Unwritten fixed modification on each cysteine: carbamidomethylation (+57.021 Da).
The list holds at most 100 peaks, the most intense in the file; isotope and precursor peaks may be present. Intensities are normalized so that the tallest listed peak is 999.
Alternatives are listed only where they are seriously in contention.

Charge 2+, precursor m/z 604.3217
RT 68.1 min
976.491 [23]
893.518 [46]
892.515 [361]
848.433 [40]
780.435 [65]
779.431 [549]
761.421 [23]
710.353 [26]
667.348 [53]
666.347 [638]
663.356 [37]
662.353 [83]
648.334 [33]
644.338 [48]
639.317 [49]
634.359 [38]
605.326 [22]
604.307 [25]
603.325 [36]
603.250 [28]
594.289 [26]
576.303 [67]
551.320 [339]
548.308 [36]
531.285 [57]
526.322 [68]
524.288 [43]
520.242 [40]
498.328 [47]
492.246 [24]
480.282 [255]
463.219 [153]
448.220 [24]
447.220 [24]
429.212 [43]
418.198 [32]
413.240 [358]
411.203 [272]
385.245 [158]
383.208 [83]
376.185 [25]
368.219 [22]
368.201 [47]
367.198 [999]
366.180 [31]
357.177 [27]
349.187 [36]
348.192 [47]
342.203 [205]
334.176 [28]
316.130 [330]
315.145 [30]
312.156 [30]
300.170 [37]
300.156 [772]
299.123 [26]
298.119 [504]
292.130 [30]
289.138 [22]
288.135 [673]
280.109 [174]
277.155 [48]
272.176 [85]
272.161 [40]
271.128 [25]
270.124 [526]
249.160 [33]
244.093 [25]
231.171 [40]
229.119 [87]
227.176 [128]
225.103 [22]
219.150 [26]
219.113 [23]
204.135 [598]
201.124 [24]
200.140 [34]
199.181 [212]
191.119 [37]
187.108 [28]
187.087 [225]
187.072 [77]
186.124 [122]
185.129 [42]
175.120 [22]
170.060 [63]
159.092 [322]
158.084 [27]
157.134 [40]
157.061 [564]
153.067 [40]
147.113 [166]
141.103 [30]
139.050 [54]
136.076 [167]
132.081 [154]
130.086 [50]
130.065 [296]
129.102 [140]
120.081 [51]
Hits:
1) EWLLDALYGK | high, 99%
Molecular formula: C58H86N12O16
Precursor error: +0.3 ppm
Share of listed intensity explained: 72%
Backbone bonds with an ion: 8 of 9
Species: Homo sapiens
Ion assignments: y1-H2O 129.102; y1-NH3 130.086; imm. Y 136.076; y1 147.113; int. AL-CO 157.134; imm. W 159.092; int. AL 185.129; y2-H2O 186.124; int. DA 187.072; y2-NH3 187.108; int. LL-CO 199.181; int. LD-CO 201.124; y2 204.135; int. LL 227.176; int. LD 229.119; int. LY-CO 249.160; int. WL-CO 272.176; int. LY 277.155; a2 288.135; a2 M+1 289.138; b2-H2O 298.119; b2-H2O M+1 299.123; int. LDA 300.156; int. WL 300.170; b2 316.130; int. LYG 334.176; int. LLD 342.203; int. ALY 348.192; y3-H2O 349.187; y3 367.198; y3 M+1 368.201; b3-H2O 411.203; int. LLDA 413.240; b3 429.212; int. DALY 463.219; y4 480.282; b4-H2O 524.288; y9-NH3 2+ 531.285; y5 551.320; b5-H2O 639.317; y6-H2O 648.334; y6 666.347; y6 M+1 667.348; b6-H2O 710.353; y7-H2O 761.421; y7 779.431; y7 M+1 780.435; y8 892.515; y8 M+1 893.518

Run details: Derived from Homo sapiens. Sample details: clinical group: histologically normal; time: adult; material: monocytes; extract: basic reversed-phase peptide fractionation; method: basic reversed-phase fractionation, LTQ Orbitrap Elite; fraction: 02. Fragmentation | HCD.